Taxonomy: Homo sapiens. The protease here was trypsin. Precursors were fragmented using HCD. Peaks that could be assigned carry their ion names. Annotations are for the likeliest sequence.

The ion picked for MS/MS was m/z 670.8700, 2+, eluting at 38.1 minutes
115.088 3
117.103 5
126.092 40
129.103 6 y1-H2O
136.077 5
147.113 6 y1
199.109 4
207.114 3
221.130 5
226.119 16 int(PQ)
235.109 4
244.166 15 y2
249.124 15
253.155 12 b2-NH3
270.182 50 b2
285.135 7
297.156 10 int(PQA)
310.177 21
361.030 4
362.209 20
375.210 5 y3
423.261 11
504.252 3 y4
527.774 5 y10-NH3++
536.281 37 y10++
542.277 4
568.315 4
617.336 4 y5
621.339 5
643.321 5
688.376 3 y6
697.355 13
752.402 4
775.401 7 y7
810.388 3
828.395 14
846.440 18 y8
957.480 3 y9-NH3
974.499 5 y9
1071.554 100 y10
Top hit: [Acetyl]-VKPQASALEMPK
How sure: 90%
Close rivals: VK[Acetyl]PQASALEMPK, probability 5%
The peaks do not settle the modification site.
Modifications: acetylation on the N-terminus | Formula: C59H101N15O18S | Calculated monoisotopic mass: 1339.7170 Da | Precursor error: +6.3 ppm | Share of listed intensity explained: 61% | Backbone bonds with an ion: 10 of 11 | Source protein: Ethanolamine kinase 2 (ETNK2, Q9NVF9) | Position in protein: 375-386 | Stretches of unproven order: V1-K2